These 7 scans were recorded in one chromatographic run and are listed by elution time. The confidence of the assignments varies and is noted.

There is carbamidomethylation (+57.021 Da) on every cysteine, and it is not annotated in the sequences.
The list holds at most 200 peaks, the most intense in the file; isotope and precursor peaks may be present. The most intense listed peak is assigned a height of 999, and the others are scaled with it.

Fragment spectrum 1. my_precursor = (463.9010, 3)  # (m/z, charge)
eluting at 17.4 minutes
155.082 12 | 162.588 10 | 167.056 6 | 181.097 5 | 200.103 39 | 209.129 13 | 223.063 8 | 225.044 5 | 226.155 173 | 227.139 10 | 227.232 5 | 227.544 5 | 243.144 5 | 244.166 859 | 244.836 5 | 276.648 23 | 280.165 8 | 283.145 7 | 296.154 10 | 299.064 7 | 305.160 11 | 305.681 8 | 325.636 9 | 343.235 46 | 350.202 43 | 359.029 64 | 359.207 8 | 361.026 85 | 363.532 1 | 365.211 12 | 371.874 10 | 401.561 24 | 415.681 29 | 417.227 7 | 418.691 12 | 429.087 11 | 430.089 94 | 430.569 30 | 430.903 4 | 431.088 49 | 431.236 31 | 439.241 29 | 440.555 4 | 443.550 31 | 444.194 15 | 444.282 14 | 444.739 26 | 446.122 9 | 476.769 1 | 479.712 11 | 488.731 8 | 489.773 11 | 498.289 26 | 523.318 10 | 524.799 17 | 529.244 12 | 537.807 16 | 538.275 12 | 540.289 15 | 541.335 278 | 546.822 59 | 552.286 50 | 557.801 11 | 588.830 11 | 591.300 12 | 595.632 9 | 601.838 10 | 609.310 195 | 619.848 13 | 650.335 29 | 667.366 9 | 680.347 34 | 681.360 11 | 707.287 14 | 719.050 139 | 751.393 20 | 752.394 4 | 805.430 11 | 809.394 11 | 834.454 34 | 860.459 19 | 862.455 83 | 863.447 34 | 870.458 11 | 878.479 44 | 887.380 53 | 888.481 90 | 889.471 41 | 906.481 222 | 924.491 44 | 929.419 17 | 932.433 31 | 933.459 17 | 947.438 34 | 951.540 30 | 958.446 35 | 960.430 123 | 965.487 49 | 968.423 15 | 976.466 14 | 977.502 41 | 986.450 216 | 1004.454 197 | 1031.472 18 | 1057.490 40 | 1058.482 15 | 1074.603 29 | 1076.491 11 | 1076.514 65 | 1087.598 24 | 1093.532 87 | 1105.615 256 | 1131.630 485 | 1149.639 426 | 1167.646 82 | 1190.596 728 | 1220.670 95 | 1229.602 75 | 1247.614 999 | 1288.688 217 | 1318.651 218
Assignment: AAGPQRTS(+79.97)PTVPK
Est. probability: 90%
Other contenders: AAGPQRT(+79.97)SPTVPK, 10%
The doubt is over which residue is modified.
Molecular formula: C56H97N18O21P
Observed mass: 1388.681 Da
Fragment assignments (top candidate): y11 = 1247.614, y2 = 244.166, y10 = 1190.596, y11-H3PO4 = 1149.639, y5 = 541.335, y12 = 1318.651, y2-H2O = 226.155, y12-H3PO4 = 1220.670, y9 = 1093.532, y11-H2O = 1229.602, y9-NH3 = 1076.514, y8 = 965.487, y3 = 343.235, b3 = 200.103, int(GPQR) = 439.241, y9-H3PO4++ = 498.289, y4 = 444.282, int(GP) = 155.082, y2-NH3 = 227.139, y6-H3PO4++ = 305.681

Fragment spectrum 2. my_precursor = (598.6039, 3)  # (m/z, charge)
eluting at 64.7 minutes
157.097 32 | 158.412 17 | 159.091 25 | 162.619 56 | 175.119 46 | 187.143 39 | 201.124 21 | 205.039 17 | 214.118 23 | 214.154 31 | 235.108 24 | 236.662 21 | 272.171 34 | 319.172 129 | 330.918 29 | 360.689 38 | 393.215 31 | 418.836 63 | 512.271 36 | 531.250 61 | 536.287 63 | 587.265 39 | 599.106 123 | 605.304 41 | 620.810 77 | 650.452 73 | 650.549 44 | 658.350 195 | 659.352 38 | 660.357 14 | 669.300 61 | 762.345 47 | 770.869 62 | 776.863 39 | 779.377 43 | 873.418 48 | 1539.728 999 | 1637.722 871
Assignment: GVGGWSEGPRS(+79.97)LPDSGR
Est. probability: 95%
Other contenders: -
Molecular formula: C72H113N24O28P
Observed mass: 1792.790 Da
Fragment assignments: y15-H3PO4 = 1539.728, y15 = 1637.722, y3 = 319.172, y12++ = 669.300, y5 = 531.250, y13++ = 762.345, y1 = 175.119, y10-H3PO4++ = 512.271, b2 = 157.097, immonium W = 159.091, b3 = 214.118

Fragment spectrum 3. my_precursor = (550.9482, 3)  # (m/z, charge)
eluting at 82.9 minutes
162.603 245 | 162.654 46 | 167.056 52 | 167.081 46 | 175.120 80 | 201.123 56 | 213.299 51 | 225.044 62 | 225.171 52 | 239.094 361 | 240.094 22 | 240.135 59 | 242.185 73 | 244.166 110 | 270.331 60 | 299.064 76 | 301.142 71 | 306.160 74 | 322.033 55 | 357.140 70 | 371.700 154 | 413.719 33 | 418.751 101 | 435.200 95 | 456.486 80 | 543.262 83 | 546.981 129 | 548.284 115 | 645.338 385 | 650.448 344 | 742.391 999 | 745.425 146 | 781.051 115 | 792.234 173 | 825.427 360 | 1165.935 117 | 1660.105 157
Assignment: QSTGLLKT(+79.97)PPLEMR
Est. probability: 98%
Other contenders: -
Molecular formula: C68H120N19O24PS
Observed mass: 1649.823 Da
Fragment assignments: y6 = 742.391, y5 = 645.338, y7-H3PO4 = 825.427, y6++ = 371.700, y4 = 548.284, y3 = 435.200, y1 = 175.120, y2 = 306.160, int(LK) = 242.185, b4-NH3 = 357.140

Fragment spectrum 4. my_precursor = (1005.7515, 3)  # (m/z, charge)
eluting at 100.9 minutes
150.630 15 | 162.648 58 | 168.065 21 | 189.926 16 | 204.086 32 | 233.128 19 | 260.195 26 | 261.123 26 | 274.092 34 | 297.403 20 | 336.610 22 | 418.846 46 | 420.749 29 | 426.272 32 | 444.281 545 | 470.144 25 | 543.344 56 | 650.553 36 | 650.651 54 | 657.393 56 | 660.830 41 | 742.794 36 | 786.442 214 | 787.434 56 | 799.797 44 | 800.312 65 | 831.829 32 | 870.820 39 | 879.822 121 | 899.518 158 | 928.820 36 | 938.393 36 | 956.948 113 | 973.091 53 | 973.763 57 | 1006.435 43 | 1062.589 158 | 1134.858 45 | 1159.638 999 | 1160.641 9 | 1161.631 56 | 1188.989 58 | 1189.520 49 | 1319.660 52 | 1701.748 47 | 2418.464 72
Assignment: KKQGS(+79.97)IDSDMEDS(+79.97)DCPYIENVPSIK
Est. probability: 35%
Other contenders: KKQGSIDS(+79.97)DMEDS(+79.97)DCPYIENVPSIK, 30%; KKQGS(+79.97)IDS(+79.97)DMEDSDCPYIENVPSIK, 25%
The doubt is over which residue is modified.
Observed mass: 3014.233 Da
Fragment assignments (top candidate): y10 = 1159.638, y4 = 444.281, y7 = 786.442, y8 = 899.518, y9 = 1062.589, b15-H3PO4++ = 879.822, y6 = 657.393, y5 = 543.344, prec-H3PO4+++ = 973.091, y11 = 1319.660, b14-H3PO4++ = 799.797, b15++ = 928.820, y4-H2O = 426.272, y2 = 260.195, int(PY) = 261.123, int(PY-CO) = 233.128, y10 isotope = 1160.641

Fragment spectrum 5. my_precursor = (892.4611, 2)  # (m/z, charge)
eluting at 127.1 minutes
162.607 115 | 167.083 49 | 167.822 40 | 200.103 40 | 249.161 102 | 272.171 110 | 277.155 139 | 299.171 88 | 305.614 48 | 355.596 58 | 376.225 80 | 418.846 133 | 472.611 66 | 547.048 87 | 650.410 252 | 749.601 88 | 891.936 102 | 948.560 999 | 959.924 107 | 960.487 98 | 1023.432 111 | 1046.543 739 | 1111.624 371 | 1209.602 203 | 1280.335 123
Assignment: YLVAQYPIVGQIS(+79.97)PR
Est. probability: 90%
Other contenders: -
Molecular formula: C80H127N20O24P
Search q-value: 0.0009
Observed mass: 1782.908 Da
Fragment assignments: y9-H3PO4 = 948.560, y9 = 1046.543, y10-H3PO4 = 1111.624, y10 = 1209.602, b2 = 277.155, y2 = 272.171, a2 = 249.161, int(VAQ) = 299.171, b3 = 376.225, int(AQ) = 200.103

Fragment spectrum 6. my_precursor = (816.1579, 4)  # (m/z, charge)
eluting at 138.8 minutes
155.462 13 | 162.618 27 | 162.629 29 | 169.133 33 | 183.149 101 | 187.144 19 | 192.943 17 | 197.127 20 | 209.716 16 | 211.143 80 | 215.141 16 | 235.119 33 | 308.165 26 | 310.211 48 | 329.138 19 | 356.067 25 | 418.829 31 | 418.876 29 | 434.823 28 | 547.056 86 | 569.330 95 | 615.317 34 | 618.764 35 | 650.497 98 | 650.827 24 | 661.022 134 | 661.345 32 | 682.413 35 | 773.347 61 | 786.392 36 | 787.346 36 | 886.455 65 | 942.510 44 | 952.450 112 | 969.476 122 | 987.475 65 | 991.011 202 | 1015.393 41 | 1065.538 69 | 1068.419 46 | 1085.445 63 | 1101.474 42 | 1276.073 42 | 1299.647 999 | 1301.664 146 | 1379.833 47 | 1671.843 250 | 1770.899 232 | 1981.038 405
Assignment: TLPS(+79.97)PPPDEAPVPIVTSAIPHIYSSPGASQR
Est. probability: 85%
Other contenders: -
Molecular formula: C143H226N37O48P
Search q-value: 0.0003
Observed mass: 3260.602 Da
Fragment assignments: y12 = 1299.647, y19 = 1981.038, y16 = 1671.843, y17 = 1770.899, y19++ = 991.011, y19+++ = 661.022, y9 = 952.450, int(LP-CO) = 183.149, int(PIVTSA) = 569.330, int(LP) = 211.143, y10 = 1065.538, b10-H3PO4 = 987.475, b10 = 1085.445, int(VPI) = 310.211, y18++ = 942.510, y6 = 615.317, int(PH) = 235.119, y6++ = 308.165, b2-H2O = 197.127, a2 = 187.144, b2 = 215.141

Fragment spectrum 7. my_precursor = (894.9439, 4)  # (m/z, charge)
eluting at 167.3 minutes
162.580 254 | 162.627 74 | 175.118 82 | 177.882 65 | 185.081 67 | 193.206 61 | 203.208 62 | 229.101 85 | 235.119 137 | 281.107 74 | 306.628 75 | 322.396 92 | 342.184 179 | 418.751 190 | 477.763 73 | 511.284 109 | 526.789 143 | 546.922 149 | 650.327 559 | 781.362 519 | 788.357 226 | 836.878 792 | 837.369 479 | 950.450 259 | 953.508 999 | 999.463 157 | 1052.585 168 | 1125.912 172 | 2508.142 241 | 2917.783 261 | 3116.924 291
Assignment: MPIIQDALAVLTNTVIIPHSTWDVS(+79.97)PHQEDR
Est. probability: 60%
Other contenders: MPIIQDALAVLTNTVIIPHS(+79.97)TWDVSPHQEDR, 20%; MPIIQDALAVLTNTVIIPHST(+79.97)WDVSPHQEDR, 10%
The doubt is over which residue is modified.
Observed mass: 3575.746 Da
Fragment assignments (top candidate): b9 = 953.508, y14-H3PO4++ = 836.878, y6 = 781.362, y21-NH3 = 2508.142, y13-H3PO4++ = 788.357, b3 = 342.184, b10 = 1052.585, int(PH) = 235.119, b2 = 229.101, y1 = 175.118

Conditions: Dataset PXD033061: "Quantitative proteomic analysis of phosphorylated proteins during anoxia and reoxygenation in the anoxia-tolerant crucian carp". Taxon: Carassius carassius. Experimental condition: material: brain; extract: phosphopeptides (TiO2 enrichment). Protease used: trypsin. For these measurements the instrument was Q Exactive.